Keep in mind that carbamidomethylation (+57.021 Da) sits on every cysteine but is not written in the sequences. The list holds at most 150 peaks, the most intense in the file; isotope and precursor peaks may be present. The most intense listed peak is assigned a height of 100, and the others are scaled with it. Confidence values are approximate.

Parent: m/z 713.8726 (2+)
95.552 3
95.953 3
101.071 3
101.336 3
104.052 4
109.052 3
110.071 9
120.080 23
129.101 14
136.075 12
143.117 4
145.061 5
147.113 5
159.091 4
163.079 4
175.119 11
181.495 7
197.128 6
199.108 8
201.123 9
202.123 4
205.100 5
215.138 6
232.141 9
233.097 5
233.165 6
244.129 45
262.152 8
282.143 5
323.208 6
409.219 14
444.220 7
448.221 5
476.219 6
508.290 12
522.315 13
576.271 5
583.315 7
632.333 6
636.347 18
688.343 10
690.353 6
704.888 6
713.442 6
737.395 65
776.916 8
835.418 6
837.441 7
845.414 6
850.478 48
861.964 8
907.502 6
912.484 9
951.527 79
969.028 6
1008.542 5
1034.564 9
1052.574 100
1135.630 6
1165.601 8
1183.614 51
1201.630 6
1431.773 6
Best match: SGVMTTLTQVFSR [secure]
PTMs: none; Monoisotopic mass: 1425.7286 Da; Intensity explained: 68%; Cleavages seen: 11 of 12; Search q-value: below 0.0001; Protein: very-long-chain (3R)-3-hydroxyacyl-CoA dehydratase (TGME49_311290, A0A125YHT2); Taxon: Toxoplasma gondii; Residues the ladder does not order: S1-G2
Peak labels:
y1 +R	175.12
y2 +S	262.15
y3 +F	409.22
y4 +V	508.29
y5 +Q	636.35
y6 +T	737.40
y7 +L	850.48
y8 +T	951.53
y9 +T	1052.57
y10 +M	1183.61
b2 +SG	145.06
b3 +V	244.13
b5 +MT	476.22
b7 +TL	690.35
b11	1165.60
y9-H2O	1034.56
a5	448.22
internal TL-H2O	197.13
internal MT-CO	205.10
internal TL	215.14
internal MT	233.10
Imm-Q	101.07
Imm-M	104.05
Imm-F	120.08

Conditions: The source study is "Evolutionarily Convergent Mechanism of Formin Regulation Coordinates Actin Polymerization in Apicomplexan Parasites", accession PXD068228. Derived from Toxoplasma gondii ME49. Sample conditions: strain: ME49; extract: in-gel tryptic digest. Proteins were subjected to digestion with trypsin. The experiment used Orbitrap Eclipse as its mass spectrometer.